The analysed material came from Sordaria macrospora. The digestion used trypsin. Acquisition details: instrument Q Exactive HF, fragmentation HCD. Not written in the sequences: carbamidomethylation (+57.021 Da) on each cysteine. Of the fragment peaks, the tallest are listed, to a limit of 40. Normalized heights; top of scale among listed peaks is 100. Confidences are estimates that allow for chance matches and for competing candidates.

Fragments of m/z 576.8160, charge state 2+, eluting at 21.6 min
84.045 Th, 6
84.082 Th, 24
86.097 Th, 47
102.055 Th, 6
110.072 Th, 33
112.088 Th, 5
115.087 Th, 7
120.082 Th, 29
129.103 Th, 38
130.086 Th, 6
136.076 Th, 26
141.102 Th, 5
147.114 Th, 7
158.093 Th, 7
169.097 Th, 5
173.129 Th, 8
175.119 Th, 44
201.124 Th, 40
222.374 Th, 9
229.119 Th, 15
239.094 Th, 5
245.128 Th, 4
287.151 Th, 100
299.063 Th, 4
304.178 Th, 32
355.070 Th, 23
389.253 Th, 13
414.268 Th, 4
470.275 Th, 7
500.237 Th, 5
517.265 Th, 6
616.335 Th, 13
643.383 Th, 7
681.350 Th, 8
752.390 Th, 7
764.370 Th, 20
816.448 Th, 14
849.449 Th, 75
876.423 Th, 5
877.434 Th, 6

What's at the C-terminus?
Arginine [R].

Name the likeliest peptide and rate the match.
1) FRPAYELTR [confident, 98%]

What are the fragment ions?
- E-H2O immonium, 84.045
- L/I immonium, 86.097
- E immonium, 102.055
- R-NH3 immonium, 112.088
- F immonium, 120.082
- Y immonium, 136.076
- int(PA-CO), 141.102
- y1-NH3, 158.093
- int(PA), 169.097
- y1, 175.119
- b2-NH3, 287.151
- b2, 304.178
- y3, 389.253
- y5, 681.350
- y6, 752.390
- b6, 764.370
- y7, 849.449

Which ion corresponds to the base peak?
m/z 287.151 = b2-NH3; the first 2 residues (FR), charge 1+ after loss of ammonia.

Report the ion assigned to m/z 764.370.
mz=764.370; ion=b6; description=the first 6 residues (FRPAYE), charge 1+

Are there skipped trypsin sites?
None.